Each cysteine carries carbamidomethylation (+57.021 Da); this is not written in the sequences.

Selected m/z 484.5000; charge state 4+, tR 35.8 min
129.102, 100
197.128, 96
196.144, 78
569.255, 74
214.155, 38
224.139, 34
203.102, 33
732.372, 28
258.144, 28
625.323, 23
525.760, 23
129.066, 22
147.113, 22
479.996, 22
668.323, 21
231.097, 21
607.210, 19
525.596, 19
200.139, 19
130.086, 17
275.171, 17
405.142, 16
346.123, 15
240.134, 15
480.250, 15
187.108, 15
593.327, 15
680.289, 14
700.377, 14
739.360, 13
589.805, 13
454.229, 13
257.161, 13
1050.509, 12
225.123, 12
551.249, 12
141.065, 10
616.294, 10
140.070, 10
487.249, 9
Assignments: {"y1 +K": 147.113, "y2 +Q": 275.171, "y4 +M[Oxidation]E": 551.249, "y5 +E": 680.289, "y8 +LEK": 1050.509, "y8^2+": 525.760, "y9^2+ +K": 589.805, "y10^2+ +A": 625.323, "y12^2+ +DV": 732.372, "y1-18": 129.102, "y1-17": 130.086, "y2-18": 257.161, "y2-17": 258.144, "y4-64": 487.249, "y5-64": 616.294, "y10-64^2+": 593.327, "y12-64^2+": 700.377, "b2-18": 224.139, "b2-17": 225.123, "b4-18": 454.229, "b5-18": 569.255, "b6-18": 668.323, "b7-18": 739.360, "a2": 214.155, "p-18^4+": 479.996, "internal-AK": 200.139, "internal-TE-28": 203.102, "internal-TE": 231.097, "internal-TED": 346.123, "internal-M[Oxidation]EQ": 405.142, "p-18^4+ iso1": 480.250}
Proposed peptide: QLTEDVAKLEKEM[Oxidation]EQK
Conf.: 99%
Molecular formula: C81H139N21O31S | Monoisotopic mass: 1933.9667 Da | Organism: Homo sapiens | Precursor neutral mass: 1933.971 Da

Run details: organism=Homo sapiens. Protease used: trypsin. The experiment used HCD for fragmentation.